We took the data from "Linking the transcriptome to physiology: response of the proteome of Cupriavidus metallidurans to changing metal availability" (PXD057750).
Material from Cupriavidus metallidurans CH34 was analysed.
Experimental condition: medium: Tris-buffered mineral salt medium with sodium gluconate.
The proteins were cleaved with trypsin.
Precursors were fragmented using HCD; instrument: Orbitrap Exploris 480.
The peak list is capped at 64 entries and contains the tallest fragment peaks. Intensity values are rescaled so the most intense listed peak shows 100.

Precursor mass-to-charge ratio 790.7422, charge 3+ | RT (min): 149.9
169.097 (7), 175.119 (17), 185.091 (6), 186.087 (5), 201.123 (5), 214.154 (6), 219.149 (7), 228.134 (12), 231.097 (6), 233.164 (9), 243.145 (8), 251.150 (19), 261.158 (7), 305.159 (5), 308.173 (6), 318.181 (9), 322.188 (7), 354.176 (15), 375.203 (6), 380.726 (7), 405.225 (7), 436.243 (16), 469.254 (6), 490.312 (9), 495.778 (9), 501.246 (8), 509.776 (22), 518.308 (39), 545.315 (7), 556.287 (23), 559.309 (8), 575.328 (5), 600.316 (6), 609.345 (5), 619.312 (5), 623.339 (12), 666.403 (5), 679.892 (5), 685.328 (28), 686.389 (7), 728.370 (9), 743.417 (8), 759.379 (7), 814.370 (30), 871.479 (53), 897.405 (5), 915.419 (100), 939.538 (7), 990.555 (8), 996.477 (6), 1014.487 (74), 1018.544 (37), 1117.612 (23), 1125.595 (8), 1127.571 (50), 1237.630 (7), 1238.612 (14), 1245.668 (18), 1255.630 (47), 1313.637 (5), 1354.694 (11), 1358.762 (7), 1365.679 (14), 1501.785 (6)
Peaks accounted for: y1 (175.119), y6 (666.403), y9 (939.538), y11 (1125.595), y15++ (759.379)
Ranked matches:
1. EAPSILEIGFGMGETTAHIAGLR (60%)
Precursor neutral mass: 2369.205 Da
Looks chimeric with: LHGPIPAGQFVQLVTEESFFR, charge 3, m/z 791.42; its peaks: b2 (251.150), b3 (308.173), y2 (322.188), b4 (405.225), y3 (469.254), b5 (518.308), y4 (556.287), y5 (685.328), b8 (743.417), y6 (814.370), b9 (871.479), y7 (915.419), y8 (1014.487), b10 (1018.544), b11 (1117.612), y9 (1127.571), b12 (1245.668), y10 (1255.630), y11 (1354.694), b13 (1358.762)